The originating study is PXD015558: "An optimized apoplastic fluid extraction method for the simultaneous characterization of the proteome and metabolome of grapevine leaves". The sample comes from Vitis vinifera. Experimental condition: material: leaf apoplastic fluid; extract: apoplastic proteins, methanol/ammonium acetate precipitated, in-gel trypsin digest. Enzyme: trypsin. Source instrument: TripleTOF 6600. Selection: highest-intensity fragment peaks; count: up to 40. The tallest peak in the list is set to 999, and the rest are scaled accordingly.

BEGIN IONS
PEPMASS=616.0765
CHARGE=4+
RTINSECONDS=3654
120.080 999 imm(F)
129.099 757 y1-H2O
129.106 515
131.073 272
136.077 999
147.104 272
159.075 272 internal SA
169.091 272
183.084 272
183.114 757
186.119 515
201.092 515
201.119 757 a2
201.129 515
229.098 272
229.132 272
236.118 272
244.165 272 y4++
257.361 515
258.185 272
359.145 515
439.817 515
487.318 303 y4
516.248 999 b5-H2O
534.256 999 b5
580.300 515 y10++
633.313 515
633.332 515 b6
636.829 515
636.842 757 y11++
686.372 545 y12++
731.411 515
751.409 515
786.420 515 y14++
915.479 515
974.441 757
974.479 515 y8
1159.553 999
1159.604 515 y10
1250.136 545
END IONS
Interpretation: EVFSAVVSAAEVLGKNEDELVQK 0.90
Elemental formula: C108H177N27O38
Theoretical neutral mass: 2460.2748 Da
Mass error: +0.9 ppm
Share of listed intensity explained: 43%
Bond coverage: 8 of 22
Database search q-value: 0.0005